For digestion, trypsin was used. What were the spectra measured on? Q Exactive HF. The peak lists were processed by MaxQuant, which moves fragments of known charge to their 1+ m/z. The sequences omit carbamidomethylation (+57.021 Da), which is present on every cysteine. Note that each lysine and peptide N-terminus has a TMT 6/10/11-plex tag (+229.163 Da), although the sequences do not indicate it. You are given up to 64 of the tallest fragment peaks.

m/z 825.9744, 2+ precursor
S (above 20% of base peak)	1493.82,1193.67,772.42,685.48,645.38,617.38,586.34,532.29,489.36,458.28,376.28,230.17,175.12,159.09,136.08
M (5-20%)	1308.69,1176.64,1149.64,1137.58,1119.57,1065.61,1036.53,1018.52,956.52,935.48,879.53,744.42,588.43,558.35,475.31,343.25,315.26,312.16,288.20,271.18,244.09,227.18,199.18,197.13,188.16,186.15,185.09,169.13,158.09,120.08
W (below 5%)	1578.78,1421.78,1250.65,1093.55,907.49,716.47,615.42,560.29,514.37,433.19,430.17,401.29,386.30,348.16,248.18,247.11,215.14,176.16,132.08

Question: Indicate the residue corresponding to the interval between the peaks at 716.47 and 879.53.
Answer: gap=163.06; residue=tyrosine (Y); residue mass=163.06

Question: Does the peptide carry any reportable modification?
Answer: Modifications to report: none.

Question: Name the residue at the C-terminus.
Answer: Arginine, written R.

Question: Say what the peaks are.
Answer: 175.12 is y1, 288.20 is y2, 401.29 is y3, 514.37 is y4, 615.42 is y5, 716.47 is y6, 879.53 is y7, 1065.61 is y8, 1193.67 is y9, 1308.69 is y10, 343.25 is b1, 458.28 is b2, 586.34 is b3, 772.42 is b4, 935.48 is b5, 1036.53 is b6, 1137.58 is b7, 1250.65 is b8, 158.09 is y1-NH3, 271.18 is y2-NH3, 1176.64 is y9-NH3, 1018.52 is b6-H2O, 1119.57 is b7-H2O, 315.26 is a1, 558.35 is a3, 744.42 is a4, 907.49 is a5, 197.13 is internal-TI-H2O, 199.18 is internal-IL-CO, 215.14 is internal-TI, 227.18 is internal-IL, 244.09 is internal-DQ, 430.17 is internal-DQW, 136.08 is imm. Y, 159.09 is imm. W, 230.17 is cleaved tag

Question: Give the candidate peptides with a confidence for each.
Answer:
1. LDQWYTTILLR - firm, 99%

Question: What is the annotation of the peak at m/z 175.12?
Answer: m/z 175.12 is identified as y1, representing the last residue (R), charge 1+.